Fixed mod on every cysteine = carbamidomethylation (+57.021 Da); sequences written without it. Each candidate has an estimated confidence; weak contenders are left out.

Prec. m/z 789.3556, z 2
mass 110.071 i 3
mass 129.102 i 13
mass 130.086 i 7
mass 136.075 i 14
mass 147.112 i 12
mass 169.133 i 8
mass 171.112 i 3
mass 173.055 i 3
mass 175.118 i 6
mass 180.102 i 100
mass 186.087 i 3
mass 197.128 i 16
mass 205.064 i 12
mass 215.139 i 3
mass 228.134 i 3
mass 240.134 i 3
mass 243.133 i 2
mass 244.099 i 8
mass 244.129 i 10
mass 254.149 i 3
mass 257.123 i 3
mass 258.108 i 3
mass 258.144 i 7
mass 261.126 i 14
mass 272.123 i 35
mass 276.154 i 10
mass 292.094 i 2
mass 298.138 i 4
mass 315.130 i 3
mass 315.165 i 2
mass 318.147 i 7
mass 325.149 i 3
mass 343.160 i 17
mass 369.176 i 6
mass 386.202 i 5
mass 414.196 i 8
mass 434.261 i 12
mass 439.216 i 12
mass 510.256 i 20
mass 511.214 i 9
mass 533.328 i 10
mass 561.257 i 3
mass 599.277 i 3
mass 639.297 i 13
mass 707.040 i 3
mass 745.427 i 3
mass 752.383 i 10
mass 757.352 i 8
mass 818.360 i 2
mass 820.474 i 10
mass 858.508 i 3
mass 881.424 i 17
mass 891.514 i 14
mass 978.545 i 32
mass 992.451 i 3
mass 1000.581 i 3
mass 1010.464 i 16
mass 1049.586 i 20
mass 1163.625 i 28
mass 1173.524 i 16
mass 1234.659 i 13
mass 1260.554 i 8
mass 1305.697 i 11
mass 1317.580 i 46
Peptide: LM[Oxidation]GSYEEIEAYEK
Probability correct: 99%
Mods: oxidation on M2 | Chemical formula: C69H104N14O26S | Precursor mass error: -0.0 ppm | Share of listed intensity explained: 39% | Bonds covered: 11 of 12 | Measured neutral mass: 1576.697 Da | Residues whose order the peaks leave open: L1-M2
Peaks accounted for:
mass 110.071 i 3 ion unknown
mass 129.102 i 13 ion y1-H2O
mass 130.086 i 7 ion y1-NH3
mass 136.075 i 14 ion imm(Y)
mass 147.112 i 12 ion y1
mass 169.133 i 8 ion unknown
mass 171.112 i 3 ion unknown
mass 173.055 i 3 ion unknown
mass 175.118 i 6 ion unknown
mass 180.102 i 100 ion unknown
mass 186.087 i 3 ion unknown
mass 197.128 i 16 ion b2-CH4SO
mass 205.064 i 12 ion unknown
mass 215.139 i 3 ion unknown
mass 228.134 i 3 ion unknown
mass 240.134 i 3 ion unknown
mass 243.133 i 2 ion unknown
mass 244.099 i 8 ion unknown
mass 244.129 i 10 ion unknown
mass 254.149 i 3 ion b3-CH4SO
mass 257.123 i 3 ion unknown
mass 258.108 i 3 ion unknown
mass 258.144 i 7 ion y2-H2O
mass 261.126 i 14 ion b2
mass 272.123 i 35 ion unknown
mass 276.154 i 10 ion y2
mass 292.094 i 2 ion int M[Oxidation]GS
mass 298.138 i 4 ion unknown
mass 315.130 i 3 ion unknown
mass 315.165 i 2 ion unknown
mass 318.147 i 7 ion b3
mass 325.149 i 3 ion unknown
mass 343.160 i 17 ion unknown
mass 369.176 i 6 ion unknown
mass 386.202 i 5 ion unknown
mass 414.196 i 8 ion unknown
mass 434.261 i 12 ion unknown
mass 439.216 i 12 ion y3
mass 510.256 i 20 ion y4
mass 511.214 i 9 ion unknown
mass 533.328 i 10 ion unknown
mass 561.257 i 3 ion unknown
mass 599.277 i 3 ion unknown
mass 639.297 i 13 ion y5
mass 707.040 i 3 ion unknown
mass 745.427 i 3 ion unknown
mass 752.383 i 10 ion y6
mass 757.352 i 8 ion precursor-CH4SO++
mass 818.360 i 2 ion unknown
mass 820.474 i 10 ion unknown
mass 858.508 i 3 ion unknown
mass 881.424 i 17 ion y7
mass 891.514 i 14 ion unknown
mass 978.545 i 32 ion unknown
mass 992.451 i 3 ion y8-H2O
mass 1000.581 i 3 ion unknown
mass 1010.464 i 16 ion y8
mass 1049.586 i 20 ion unknown
mass 1163.625 i 28 ion unknown
mass 1173.524 i 16 ion y9
mass 1234.659 i 13 ion unknown
mass 1260.554 i 8 ion y10
mass 1305.697 i 11 ion unknown
mass 1317.580 i 46 ion y11

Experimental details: The sample: organism: microbial mat metagenome (Epsilon- and Gammaproteobacteria); material: filamentous microbial biofilm; setting: shallow-water marine gas vent, about 3 m depth; extract: total protein, Laemmli buffer and urea, in-gel trypsin digest; method: label-free nanoLC-MS/MS, C18, Q Exactive HF, data-dependent acquisition. Digestion: trypsin.